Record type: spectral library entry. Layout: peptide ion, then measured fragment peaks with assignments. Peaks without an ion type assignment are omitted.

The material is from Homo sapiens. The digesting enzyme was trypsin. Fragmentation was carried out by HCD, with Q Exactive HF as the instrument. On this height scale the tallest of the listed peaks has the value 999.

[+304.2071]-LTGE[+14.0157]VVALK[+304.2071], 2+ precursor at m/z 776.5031
305.215	601	whole tag
390.304	109	a1
418.300	334	b1
451.321	999	y1
519.348	59	b2
548.375	125	a3
564.404	184	y2
576.369	106	b3
635.444	117	y3
717.484	823	y4-NH3
719.431	62	b4
734.509	65	y4
767.995	81	prec-NH3(2+)
790.503	98	a5
818.497	101	b5
917.569	103	b6
988.605	90	b7
1101.688	201	b8
Assignment confidence: 0.90

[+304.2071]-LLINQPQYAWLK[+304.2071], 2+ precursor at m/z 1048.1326
159.092	61	Imm-W
226.119	139	QP internal
243.109	46	NQ internal
305.215	339	whole tag
389.182	92	PQY internal
390.304	265	a1
418.299	930	b1
451.321	999	y1
460.220	102	PQYA internal
503.389	70	a2
531.383	888	b2
564.405	463	y2
616.473	77	a3
644.468	511	b3
646.298	58	PQYAW internal
730.516	42	a4
733.454	128	y3-NH3
750.485	454	y3
758.511	412	b4
759.383	45	PQYAWL internal
821.522	292	y4
858.581	114	a5
886.570	662	b5
984.585	162	y5
1039.623	51	prec-NH3(2+)
1111.683	92	b7
1209.698	475	y7
1246.751	43	a8
1274.744	89	b8
1320.732	65	y8-NH3
1345.784	105	b9
1451.800	93	y9
Assignment confidence: 0.99

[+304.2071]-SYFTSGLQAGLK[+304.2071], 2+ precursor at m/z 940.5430
305.215	544	whole tag
392.247	278	b1
451.321	999	y1
527.317	91	a2
555.312	197	b2
564.406	113	y2
621.427	381	y3
692.464	261	y4
702.379	226	b3
803.425	139	b4
820.524	99	y5
890.460	95	b5
931.535	88	prec-H2O(2+)
947.479	212	b6
990.628	138	y7
1032.576	88	a7
1060.563	178	b7
1178.706	107	y9
1188.625	211	b8
1259.663	124	b9
1316.679	97	b10
1429.765	85	b11
Assignment confidence: 0.99

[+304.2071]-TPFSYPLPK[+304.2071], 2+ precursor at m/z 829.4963
136.076	33	Imm-Y
183.149	18	PL-CO internal
211.144	22	PL internal
217.134	28	PF-CO internal
245.128	33	PF internal
305.215	165	whole tag
314.151	31	PFS-H2O internal
332.161	47	PFS internal
378.268	113	a1
406.263	594	b1
451.321	128	y1
495.224	21	PFSY internal
548.374	999	y2
592.278	19	PFSYP internal
622.389	42	a3
650.384	88	b3
661.460	43	y3
709.421	27	a4
719.407	55	b4-H2O
737.417	146	b4
758.511	365	y4
872.485	82	a5
882.471	74	b5-H2O
900.480	155	b5
921.575	72	y5
997.533	24	b6
1008.608	39	y6
1082.618	25	a7
1110.618	85	b7
1252.728	97	y8
Assignment confidence: 0.99

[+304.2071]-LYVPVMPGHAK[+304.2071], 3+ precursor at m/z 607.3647
104.053	130	Imm-M
110.072	326	Imm-H
136.076	27	Imm-Y
155.082	16	PG internal
167.093	28	GH-CO internal
169.134	75	VP-CO internal
195.088	45	GH internal
197.129	94	VP internal
209.104	37	HA internal
292.141	88	PGH internal
305.215	73	whole tag
328.169	21	PVM internal
330.212	236	y3(2+)
358.723	80	y4(2+)
363.178	57	PGHA internal
390.304	58	a1
407.249	223	y5(2+)
418.299	245	b1
451.321	329	y1
472.769	42	y6(2+)
522.358	474	y2
553.368	39	a2
570.831	17	y8(2+)
581.363	508	b2
652.436	80	a3
659.418	72	y3
680.431	999	b3
716.439	102	y4
777.486	41	b4
813.492	306	y5
848.558	40	a5
876.553	240	b5
944.533	33	y6
1007.594	69	b6
1140.655	41	y8
Assignment confidence: 0.99

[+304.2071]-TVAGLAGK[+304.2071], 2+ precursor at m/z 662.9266
305.215	540	whole tag
378.267	107	a1
406.263	999	b1
451.321	977	y1
477.338	147	a2
487.321	84	b2-H2O
505.331	511	b2
508.342	566	y2
548.374	351	a3
576.369	436	b3
579.380	664	y3
633.391	611	b4
654.416	230	prec-NH3(2+)
692.465	220	y4
718.479	231	a5
746.475	639	b5
749.485	420	y5
817.511	338	b6
820.522	476	y6
874.535	268	b7
919.592	273	y7
Assignment confidence: 0.99